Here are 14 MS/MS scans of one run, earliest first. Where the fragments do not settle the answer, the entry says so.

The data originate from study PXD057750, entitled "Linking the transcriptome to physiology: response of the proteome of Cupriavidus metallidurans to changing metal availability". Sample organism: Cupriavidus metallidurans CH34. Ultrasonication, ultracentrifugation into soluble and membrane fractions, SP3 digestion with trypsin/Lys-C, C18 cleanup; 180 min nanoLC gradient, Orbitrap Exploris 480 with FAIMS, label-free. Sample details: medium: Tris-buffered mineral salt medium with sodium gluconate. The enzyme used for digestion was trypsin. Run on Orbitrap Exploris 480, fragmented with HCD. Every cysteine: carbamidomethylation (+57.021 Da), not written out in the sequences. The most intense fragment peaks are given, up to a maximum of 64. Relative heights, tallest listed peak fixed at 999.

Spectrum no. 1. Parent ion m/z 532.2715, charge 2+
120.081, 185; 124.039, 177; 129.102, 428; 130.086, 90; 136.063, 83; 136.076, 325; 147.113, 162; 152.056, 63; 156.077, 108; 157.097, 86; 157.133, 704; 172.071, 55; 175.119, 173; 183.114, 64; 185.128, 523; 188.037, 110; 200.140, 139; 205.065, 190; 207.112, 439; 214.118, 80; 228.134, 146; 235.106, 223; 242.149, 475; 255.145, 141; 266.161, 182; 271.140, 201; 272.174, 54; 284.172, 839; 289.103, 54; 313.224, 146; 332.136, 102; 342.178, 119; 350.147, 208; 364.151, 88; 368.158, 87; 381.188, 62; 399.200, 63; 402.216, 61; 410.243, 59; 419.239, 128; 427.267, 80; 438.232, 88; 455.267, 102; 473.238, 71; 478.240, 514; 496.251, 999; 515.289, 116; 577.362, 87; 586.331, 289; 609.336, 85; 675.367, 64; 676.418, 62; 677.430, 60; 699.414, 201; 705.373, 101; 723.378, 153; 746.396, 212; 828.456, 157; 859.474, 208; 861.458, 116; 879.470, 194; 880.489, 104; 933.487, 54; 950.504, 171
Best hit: GM(ox)LAQQPFR
ID confidence: highly likely, 90%
Elemental formula: C46H74N14O13S
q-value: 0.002
Protein's organism: Cupriavidus metallidurans
Fragment matches: 746.396 [y6], 859.474 [y7], 205.065 [b2], 120.081 [imm F], 175.119 [y1], 419.239 [y3], 675.367 [y5], 402.216 [y3-NH3]
Probable co-eluting peptide: AYELATAAPR (2+), giving 235.106 [b2], 272.174 [y2], 364.151 [b3], 586.331 [y6], 699.414 [y7], 828.456 [y8]

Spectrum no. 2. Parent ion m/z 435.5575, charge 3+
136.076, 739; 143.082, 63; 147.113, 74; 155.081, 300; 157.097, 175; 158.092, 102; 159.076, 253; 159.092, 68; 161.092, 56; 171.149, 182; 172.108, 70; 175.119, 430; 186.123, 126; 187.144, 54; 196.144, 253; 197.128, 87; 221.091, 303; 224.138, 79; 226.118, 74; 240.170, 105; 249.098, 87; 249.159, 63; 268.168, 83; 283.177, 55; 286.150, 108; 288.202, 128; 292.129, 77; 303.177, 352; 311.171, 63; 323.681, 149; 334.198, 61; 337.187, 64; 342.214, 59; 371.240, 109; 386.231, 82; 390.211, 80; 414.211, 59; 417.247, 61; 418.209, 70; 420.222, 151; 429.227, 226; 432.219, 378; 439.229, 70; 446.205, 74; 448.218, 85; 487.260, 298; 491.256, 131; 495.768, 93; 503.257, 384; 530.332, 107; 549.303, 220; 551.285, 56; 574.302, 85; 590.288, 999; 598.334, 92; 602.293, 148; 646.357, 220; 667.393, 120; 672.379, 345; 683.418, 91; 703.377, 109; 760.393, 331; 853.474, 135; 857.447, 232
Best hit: GVYGAPGISAEQR
ID confidence: almost certain, 99%
Elemental formula: C56H89N17O19
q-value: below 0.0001
Protein's organism: Cupriavidus metallidurans
Fragment matches: 590.288 [y5], 136.076 [imm Y], 175.119 [y1], 503.257 [y4], 432.219 [y3], 303.177 [y2], 760.393 [y7], 221.091 [internal YG], 155.081 [internal PG], 159.076 [internal SA], 857.447 [y8], 429.227 [y8++], 157.097 [b2], 420.222 [y8-H2O++], 602.293 [b7], 703.377 [y6], 286.150 [y2-NH3], 158.092 [y1-NH3], 448.218 [b5], 574.302 [a7], 268.168 [internal PGI], 292.129 [internal YGA], 226.118 [internal GAP], 414.211 [y3-H2O]

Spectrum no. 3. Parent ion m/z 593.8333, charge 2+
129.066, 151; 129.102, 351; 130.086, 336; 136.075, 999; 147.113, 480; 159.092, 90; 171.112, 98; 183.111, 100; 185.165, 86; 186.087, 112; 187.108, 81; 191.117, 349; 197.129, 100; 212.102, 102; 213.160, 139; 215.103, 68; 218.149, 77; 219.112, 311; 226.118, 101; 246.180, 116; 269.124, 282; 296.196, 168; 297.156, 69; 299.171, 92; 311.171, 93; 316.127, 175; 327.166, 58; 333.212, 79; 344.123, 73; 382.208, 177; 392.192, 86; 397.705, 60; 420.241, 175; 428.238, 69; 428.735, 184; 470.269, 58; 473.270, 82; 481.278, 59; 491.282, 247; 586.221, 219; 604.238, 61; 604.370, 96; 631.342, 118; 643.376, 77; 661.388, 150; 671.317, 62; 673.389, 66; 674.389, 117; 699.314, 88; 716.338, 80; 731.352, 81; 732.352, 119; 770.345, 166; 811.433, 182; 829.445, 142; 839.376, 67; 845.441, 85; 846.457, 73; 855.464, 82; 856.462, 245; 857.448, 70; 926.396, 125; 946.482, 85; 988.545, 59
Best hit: AFLPQANAVQK
ID confidence: highly likely, 90%
Elemental formula: C54H87N15O15
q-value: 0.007
Protein's organism: Cupriavidus metallidurans
Fragment matches: 147.113 [y1], 129.102 [y1-H2O], 191.117 [a2], 130.086 [y1-NH3], 219.112 [b2], 855.464 [y8], 428.238 [y8++]

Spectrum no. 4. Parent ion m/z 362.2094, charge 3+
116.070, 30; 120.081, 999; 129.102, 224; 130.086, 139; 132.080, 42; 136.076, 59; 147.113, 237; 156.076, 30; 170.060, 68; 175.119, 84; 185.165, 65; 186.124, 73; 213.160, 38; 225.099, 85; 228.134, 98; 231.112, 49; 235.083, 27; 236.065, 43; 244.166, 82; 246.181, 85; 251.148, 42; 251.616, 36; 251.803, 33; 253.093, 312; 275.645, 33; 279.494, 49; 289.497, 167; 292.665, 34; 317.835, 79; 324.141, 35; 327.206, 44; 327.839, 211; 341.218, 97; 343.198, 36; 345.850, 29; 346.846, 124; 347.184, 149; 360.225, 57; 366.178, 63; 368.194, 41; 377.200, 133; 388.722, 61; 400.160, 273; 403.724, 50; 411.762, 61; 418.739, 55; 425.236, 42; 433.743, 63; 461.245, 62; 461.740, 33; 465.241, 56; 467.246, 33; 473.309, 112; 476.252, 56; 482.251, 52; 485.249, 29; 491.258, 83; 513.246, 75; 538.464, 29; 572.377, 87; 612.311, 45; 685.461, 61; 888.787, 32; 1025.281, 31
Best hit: FDHIVLNVK
ID confidence: almost certain, 99%
Elemental formula: C51H81N13O13
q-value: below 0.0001
Protein's organism: Cupriavidus metallidurans
Fragment matches: 120.081 [imm F], 400.160 [b3], 147.113 [y1], 129.102 [y1-H2O], 130.086 [y1-NH3], 473.309 [y4], 572.377 [y5], 246.181 [y2], 513.246 [b4], 366.178 [internal DHI], 461.245 [b8-NH3++], 411.762 [y7++], 685.461 [y6], 360.225 [y3], 612.311 [b5], 343.198 [y3-NH3], 485.249 [a4]

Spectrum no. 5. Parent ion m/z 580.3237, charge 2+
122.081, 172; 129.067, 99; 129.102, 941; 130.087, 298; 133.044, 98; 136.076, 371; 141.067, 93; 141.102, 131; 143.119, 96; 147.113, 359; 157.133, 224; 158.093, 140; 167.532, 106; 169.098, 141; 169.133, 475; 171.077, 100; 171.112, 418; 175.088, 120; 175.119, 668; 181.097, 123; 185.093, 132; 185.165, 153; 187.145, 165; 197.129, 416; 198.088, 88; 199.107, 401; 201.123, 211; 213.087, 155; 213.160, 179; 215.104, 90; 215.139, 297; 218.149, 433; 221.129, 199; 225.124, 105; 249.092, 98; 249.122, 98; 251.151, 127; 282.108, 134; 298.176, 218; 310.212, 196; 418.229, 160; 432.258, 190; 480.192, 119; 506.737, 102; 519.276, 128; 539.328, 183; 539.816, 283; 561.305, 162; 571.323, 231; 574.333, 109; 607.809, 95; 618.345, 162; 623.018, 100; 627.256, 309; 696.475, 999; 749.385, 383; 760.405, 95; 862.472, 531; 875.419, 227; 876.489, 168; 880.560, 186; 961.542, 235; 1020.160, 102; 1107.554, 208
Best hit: TPVLMVTAEAK
ID confidence: almost certain, 99%
Elemental formula: C51H90N12O16S
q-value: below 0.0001
Protein's organism: Cupriavidus metallidurans
Fragment matches: 129.102 [y1-H2O], 862.472 [y8], 218.149 [y2], 171.112 [a2], 199.107 [b2], 749.385 [y7], 147.113 [y1], 130.087 [y1-NH3], 961.542 [y9], 298.176 [b3], 201.123 [y2-NH3], 310.212 [internal PVL], 618.345 [y6], 418.229 [y4], 519.276 [y5], 181.097 [b2-H2O]

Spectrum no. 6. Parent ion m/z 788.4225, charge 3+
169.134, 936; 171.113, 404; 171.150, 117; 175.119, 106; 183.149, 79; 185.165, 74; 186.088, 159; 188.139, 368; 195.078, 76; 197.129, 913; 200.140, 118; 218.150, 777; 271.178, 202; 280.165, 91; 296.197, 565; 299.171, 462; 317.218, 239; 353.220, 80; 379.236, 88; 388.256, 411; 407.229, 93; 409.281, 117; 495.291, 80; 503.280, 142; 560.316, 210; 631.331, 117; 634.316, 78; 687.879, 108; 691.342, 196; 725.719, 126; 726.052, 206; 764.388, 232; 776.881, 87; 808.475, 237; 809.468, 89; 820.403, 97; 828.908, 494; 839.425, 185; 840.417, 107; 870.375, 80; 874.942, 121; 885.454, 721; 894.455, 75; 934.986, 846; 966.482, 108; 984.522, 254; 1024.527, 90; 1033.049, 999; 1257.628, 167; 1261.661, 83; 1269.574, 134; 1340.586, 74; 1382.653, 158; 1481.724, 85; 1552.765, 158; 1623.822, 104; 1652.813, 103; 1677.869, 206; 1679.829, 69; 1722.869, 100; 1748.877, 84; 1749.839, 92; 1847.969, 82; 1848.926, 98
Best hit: LGQPVVIENRPGAGGNIGMDAVAK
ID confidence: almost certain, 99%
Elemental formula: C101H171N31O32S
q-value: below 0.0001
Protein's organism: Cupriavidus metallidurans
Fragment matches: 1033.049 [y21++], 169.134 [internal PV-CO], 197.129 [internal PV], 934.986 [y19++], 218.150 [y2], 885.454 [y18++], 296.197 [internal PVV], 828.908 [y17++], 299.171 [b3], 388.256 [y4], 171.113 [b2], 984.522 [y20++], 317.218 [y3], 764.388 [y16++], 271.178 [a3], 691.342 [y7], 1257.628 [y14], 186.088 [internal GQ], 503.280 [y5], 200.140 [y2-H2O], 409.281 [internal PVVI], 820.403 [y17-NH3++], 1024.527 [y21-NH3++], 495.291 [b5], 634.316 [y6]

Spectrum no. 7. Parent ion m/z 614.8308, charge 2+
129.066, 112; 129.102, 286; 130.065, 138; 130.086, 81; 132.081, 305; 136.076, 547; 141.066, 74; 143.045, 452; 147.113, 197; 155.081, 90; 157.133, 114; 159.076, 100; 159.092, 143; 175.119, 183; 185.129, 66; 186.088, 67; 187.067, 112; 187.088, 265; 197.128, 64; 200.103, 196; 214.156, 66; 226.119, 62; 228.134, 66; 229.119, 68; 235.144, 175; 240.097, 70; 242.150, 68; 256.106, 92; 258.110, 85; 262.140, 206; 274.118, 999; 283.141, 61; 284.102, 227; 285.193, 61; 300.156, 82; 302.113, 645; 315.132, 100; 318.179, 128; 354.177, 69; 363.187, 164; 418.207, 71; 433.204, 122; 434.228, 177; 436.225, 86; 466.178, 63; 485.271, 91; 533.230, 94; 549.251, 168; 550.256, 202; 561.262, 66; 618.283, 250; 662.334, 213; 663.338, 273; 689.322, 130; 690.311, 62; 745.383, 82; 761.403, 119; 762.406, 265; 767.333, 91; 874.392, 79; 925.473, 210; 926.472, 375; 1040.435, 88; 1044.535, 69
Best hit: LAGELLEAAEGR
ID confidence: highly likely, 90%
Elemental formula: C52H89N15O19
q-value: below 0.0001
Protein's organism: Cupriavidus metallidurans
Fragment matches: 175.119 [y1], 157.133 [a2], 745.383 [y7], 1044.535 [y10], 242.150 [b3], 185.129 [b2], 214.156 [a3]
Probable co-eluting peptide: DWYVIDATDK (2+), giving 147.113 [y1], 262.140 [y2], 302.113 [b2], 363.187 [y3], 434.228 [y4], 549.251 [y5], 662.334 [y6], 761.403 [y7]

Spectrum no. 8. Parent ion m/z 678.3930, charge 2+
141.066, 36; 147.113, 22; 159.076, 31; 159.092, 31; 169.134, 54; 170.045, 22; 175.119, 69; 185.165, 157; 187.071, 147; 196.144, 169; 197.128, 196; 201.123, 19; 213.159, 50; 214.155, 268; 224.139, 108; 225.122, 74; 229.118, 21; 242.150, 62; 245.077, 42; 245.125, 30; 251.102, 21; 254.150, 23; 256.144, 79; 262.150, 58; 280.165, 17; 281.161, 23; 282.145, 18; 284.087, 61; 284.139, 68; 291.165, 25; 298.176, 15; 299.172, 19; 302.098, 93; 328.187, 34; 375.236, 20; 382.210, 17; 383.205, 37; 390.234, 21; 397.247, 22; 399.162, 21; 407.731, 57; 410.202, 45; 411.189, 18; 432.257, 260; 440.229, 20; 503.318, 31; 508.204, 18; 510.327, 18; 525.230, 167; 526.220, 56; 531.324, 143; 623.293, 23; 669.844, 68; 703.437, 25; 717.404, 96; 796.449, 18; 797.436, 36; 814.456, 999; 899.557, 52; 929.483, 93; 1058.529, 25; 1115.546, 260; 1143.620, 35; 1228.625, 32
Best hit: VIDEPVTVIVSGK
ID confidence: highly likely, 90%
Elemental formula: C61H106N14O20
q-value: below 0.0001
Protein's organism: Cupriavidus metallidurans
Fragment matches: 185.165 [a2], 899.557 [y9], 213.159 [b2], 1143.620 [y11], 328.187 [b3], 503.318 [y5], 703.437 [y7], 291.165 [y3], 147.113 [y1], 390.234 [y4]
Probable co-eluting peptide: QLGEDPWVGISR (2+), giving 175.119 [y1], 242.150 [b2], 262.150 [y2], 299.172 [b3], 375.236 [y3], 432.257 [y4], 531.324 [y5], 717.404 [y6], 814.456 [y7], 929.483 [y8], 1058.529 [y9], 1115.546 [y10], 1228.625 [y11]

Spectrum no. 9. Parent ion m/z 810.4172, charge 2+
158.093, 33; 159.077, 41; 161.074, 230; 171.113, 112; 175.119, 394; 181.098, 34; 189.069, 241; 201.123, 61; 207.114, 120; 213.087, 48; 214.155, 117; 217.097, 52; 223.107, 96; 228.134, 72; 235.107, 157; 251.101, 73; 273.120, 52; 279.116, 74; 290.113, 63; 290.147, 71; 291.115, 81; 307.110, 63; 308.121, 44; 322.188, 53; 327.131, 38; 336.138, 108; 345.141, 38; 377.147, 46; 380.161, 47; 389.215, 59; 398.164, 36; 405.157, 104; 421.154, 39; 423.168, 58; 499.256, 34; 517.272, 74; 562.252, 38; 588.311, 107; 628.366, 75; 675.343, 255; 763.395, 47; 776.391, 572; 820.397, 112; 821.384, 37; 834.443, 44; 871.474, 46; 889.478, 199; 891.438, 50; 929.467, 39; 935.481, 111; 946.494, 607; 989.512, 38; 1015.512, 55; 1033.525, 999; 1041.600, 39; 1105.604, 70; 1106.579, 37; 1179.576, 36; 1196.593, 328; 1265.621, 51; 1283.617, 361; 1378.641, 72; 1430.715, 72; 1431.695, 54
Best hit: VAGTDAGITALQM(ox)DIK
ID confidence: highly likely, 90%
Elemental formula: C68H118N18O25S
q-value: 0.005
Protein's organism: Cupriavidus metallidurans
Fragment matches: 171.113 [b2], 935.481 [y8], 228.134 [b3], 1105.604 [y10], 1431.695 [y14-H2O], 763.395 [y6], 834.443 [y7], 1041.600 [y10-CH4SO]
Probable co-eluting peptide: GMFSYSGLTSAQVDR (2+), giving 175.119 [y1], 189.069 [b2], 290.147 [y2], 336.138 [b3], 389.215 [y3], 423.168 [b4], 517.272 [y4], 588.311 [y5], 675.343 [y6], 776.391 [y7], 889.478 [y8], 946.494 [y9], 1033.525 [y10], 1196.593 [y11], 1283.617 [y12]

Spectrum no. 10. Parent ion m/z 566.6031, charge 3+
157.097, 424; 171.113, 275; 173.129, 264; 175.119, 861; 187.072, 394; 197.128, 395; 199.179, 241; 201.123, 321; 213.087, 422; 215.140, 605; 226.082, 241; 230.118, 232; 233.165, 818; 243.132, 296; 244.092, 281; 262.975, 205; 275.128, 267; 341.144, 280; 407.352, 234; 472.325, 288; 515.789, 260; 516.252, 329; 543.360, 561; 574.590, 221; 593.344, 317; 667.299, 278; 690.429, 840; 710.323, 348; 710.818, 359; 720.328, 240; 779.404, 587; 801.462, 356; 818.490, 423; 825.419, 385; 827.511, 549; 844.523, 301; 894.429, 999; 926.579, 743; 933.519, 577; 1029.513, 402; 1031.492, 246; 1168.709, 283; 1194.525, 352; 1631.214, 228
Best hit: FLQDYHDADFLSAR
ID confidence: highly likely, 90%
Elemental formula: C77H108N20O24
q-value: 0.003
Protein's organism: Cupriavidus metallidurans
Fragment matches: 894.429 [y8], 175.119 [y1], 233.165 [a2], 779.404 [y7], 710.818 [y12-NH3++], 710.323 [y12-H2O++], 516.252 [y9++], 593.344 [y5], 667.299 [b5], 1031.492 [y9]

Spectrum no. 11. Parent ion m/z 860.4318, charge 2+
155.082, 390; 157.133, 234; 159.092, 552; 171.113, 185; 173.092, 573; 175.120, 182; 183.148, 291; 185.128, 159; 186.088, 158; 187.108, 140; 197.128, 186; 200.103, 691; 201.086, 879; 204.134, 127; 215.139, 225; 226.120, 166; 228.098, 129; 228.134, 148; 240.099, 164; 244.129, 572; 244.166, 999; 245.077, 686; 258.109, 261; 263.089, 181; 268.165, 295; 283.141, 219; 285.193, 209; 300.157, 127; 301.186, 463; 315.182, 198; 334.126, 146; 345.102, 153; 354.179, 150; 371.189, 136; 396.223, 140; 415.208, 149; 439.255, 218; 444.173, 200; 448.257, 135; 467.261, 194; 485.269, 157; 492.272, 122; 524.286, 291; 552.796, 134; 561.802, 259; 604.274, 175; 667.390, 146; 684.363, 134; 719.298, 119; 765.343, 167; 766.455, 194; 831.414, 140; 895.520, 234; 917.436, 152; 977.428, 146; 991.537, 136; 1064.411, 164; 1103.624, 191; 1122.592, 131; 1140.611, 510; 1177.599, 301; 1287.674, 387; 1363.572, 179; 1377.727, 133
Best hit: AAWKPIVESTGFVAED
ID confidence: highly likely, 90%
Elemental formula: C79H118N18O25
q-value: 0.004
Protein's organism: Cupriavidus metallidurans
Fragment matches: 245.077 [y2-H2O], 159.092 [imm W], 1140.611 [b11], 1287.674 [b12], 561.802 [b11-H2O++], 895.520 [b8], 439.255 [b8-H2O++], 766.455 [b7], 263.089 [y2], 334.126 [y3], 667.390 [b6], 448.257 [b8++], 1122.592 [b11-H2O], 300.157 [internal VAE]

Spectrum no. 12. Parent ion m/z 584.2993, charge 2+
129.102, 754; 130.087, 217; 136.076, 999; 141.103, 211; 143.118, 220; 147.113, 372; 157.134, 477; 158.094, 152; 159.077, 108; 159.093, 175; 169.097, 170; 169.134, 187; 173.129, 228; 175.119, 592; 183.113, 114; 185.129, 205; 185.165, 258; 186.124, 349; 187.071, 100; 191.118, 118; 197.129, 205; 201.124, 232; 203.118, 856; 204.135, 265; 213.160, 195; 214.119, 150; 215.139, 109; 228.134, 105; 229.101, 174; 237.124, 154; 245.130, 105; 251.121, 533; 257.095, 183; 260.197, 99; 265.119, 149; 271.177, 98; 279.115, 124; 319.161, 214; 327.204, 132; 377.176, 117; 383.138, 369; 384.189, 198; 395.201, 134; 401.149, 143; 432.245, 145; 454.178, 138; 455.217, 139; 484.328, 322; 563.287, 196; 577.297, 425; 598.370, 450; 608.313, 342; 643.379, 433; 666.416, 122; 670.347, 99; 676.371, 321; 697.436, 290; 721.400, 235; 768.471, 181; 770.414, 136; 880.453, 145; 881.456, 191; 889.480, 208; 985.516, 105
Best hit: FMNVLMLDGK
ID confidence: almost certain, 99%
Elemental formula: C52H86N12O14S2
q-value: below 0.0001
Protein's organism: Cupriavidus metallidurans
Fragment matches: 129.102 [y1-H2O], 251.121 [a2], 147.113 [y1], 186.124 [y2-H2O], 676.371 [y6], 204.135 [y2], 130.087 [y1-NH3], 319.161 [y3], 889.480 [y8], 563.287 [y5], 432.245 [y4], 279.115 [b2]

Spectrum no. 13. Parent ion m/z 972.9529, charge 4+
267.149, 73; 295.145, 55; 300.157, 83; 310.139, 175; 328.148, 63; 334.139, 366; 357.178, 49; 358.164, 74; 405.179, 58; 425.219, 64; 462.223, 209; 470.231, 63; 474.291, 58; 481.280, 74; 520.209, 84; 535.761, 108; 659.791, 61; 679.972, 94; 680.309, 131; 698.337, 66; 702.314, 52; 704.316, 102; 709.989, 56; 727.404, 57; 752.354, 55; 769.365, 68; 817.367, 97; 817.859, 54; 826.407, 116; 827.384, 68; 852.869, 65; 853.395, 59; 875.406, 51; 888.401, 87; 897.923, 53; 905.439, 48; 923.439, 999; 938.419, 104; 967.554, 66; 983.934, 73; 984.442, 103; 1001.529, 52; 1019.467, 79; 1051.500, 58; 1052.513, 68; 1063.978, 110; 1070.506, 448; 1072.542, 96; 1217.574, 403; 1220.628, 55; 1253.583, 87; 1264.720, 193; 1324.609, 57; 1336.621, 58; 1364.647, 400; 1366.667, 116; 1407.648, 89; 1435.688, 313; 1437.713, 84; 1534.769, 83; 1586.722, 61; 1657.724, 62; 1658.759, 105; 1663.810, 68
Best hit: ADFADSIDANAVHGSDAPETAAVEVAFFFPGMNVYSR
ID confidence: highly likely, 90%
Elemental formula: C173H250N44O57S
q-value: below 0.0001
Protein's organism: Cupriavidus metallidurans
Fragment matches: 923.439 [y8], 1070.506 [y9], 1217.574 [y10], 1364.647 [y11], 334.139 [b3], 1435.688 [y12], 462.223 [y8++], 826.407 [y7], 1063.978 [b22++], 535.761 [y9++], 984.442 [b20-H2O++ isotope], 520.209 [b5], 1534.769 [y13], 300.157 [internal IDA], 1019.467 [b21-H2O++], 267.149 [internal FF-CO], 983.934 [b20-H2O++], 1663.810 [y14], 1052.513 [y9-H2O], 769.365 [y6], 425.219 [y3], 470.231 [internal PETAA], 1657.724 [b17], 405.179 [b4], 1336.621 [b27++], 295.145 [internal FF], 752.354 [y6-NH3], 702.314 [b7-H2O], 905.439 [y8-H2O]

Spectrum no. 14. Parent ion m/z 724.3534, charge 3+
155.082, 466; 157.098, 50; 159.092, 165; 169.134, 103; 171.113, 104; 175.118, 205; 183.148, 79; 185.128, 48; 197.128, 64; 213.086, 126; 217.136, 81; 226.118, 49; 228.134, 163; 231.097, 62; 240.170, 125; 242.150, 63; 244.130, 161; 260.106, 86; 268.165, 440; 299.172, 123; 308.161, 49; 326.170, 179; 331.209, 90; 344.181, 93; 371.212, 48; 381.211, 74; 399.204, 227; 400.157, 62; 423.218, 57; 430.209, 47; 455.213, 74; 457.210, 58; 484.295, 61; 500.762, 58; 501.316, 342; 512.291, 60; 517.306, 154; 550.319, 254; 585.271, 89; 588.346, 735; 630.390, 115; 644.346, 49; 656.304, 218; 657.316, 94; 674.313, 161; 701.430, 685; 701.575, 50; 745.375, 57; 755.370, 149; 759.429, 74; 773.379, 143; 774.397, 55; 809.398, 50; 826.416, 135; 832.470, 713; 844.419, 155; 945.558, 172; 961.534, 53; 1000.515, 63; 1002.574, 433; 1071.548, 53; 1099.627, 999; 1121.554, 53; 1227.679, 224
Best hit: GLNLGICGGGTHPFQVWSDR
ID confidence: about even, 60%
Competing matches: another sequence or form - about even, 40%
Fragment matches: 656.304 [y11-H2O++], 175.118 [y1], 159.092 [imm W], 755.370 [b15++], 171.113 [b2], 381.211 [b4-NH3]
Probable co-eluting peptide: ETLMQAVAVGAPGLMISGIGVR (3+), giving 231.097 [b2], 331.209 [y3], 344.181 [b3], 501.316 [y5], 588.346 [y6], 701.430 [y7], 832.470 [y8], 844.419 [b8], 945.558 [y9], 1000.515 [b10], 1002.574 [y10], 1071.548 [b11], 1099.627 [y11], 1227.679 [y13]